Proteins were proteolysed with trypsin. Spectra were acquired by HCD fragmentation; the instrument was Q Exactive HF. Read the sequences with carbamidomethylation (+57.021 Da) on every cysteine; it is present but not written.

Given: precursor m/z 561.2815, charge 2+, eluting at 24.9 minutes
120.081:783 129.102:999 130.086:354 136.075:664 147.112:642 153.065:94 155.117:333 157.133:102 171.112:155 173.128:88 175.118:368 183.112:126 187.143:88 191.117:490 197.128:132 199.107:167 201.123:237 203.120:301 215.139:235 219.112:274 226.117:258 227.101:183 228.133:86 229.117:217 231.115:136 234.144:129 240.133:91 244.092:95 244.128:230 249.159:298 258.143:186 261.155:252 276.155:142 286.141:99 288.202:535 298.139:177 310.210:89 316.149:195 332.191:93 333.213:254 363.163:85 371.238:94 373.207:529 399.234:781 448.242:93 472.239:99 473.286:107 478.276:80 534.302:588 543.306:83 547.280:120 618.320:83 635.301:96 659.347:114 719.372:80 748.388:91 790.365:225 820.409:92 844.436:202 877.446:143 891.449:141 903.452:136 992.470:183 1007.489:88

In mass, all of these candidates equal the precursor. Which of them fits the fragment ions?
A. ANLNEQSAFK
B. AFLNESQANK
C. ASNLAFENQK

B fits best. Matched b and y ions stand at 1 for A, 7 for B and 1 for C.

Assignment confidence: very strong
Peak labels: {"147.112": "y1", "261.155": "y2", "547.280": "y5", "903.452": "y8", "219.112": "b2", "332.191": "b3", "790.365": "b7", "129.102": "y1-H2O", "130.086": "y1-NH3", "244.128": "y2-NH3", "191.117": "a2", "120.081": "imm. F"}